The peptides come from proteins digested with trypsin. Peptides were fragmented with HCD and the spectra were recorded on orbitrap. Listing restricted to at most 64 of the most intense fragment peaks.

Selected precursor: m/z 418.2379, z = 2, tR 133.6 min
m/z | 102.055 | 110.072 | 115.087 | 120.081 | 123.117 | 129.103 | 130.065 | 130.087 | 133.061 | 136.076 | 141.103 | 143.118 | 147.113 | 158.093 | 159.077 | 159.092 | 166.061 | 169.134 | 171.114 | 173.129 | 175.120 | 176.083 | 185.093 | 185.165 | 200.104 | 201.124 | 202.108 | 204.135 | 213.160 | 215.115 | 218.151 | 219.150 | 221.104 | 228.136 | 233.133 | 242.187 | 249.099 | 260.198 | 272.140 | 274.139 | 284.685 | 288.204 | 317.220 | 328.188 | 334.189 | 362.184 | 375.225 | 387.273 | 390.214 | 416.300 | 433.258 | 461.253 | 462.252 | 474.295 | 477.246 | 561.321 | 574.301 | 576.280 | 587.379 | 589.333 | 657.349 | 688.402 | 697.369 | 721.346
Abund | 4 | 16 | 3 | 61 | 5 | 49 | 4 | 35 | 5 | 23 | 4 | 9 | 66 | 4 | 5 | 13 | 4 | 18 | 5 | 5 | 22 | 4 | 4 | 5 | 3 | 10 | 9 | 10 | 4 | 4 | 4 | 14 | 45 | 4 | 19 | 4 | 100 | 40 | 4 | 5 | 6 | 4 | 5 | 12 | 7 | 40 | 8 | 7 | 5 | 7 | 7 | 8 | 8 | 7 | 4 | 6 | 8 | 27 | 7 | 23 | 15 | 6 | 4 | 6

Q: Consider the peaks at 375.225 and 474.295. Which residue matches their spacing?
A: The gap amounts to 99.070; the matching residue is valine (V) at residue mass 99.068.

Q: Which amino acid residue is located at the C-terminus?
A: K, that is, lysine.

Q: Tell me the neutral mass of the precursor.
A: 834.461 Da, obtained as 2 × (m/z − 1.00728).

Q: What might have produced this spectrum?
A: [-17.0265]-QHLVDIK (0.99)

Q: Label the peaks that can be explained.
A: y1 (147.113); y2 (260.198); y3 (375.225); y4 (474.295); y5 (587.379); b2 (249.099); b3 (362.184); b4 (461.253); b5 (576.280); y1-H2O (129.103); y1-NH3 (130.087); y2-H2O (242.187); a2 (221.104); a3 (334.189); a4 (433.258); int(LV-CO) (185.165); int(LV) (213.160); int(LVD) (328.188); immonium H (110.072)

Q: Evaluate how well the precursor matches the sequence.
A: The calculated value is m/z 418.2373, and the resulting error is +1.5 ppm.

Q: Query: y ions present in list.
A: y1, y2, y3, y4 and y5.

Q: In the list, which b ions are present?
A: b2, b3, b4 and b5.

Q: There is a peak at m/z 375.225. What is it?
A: The identity of the m/z 375.225 peak is y3: the last 3 residues (DIK), charge 1+.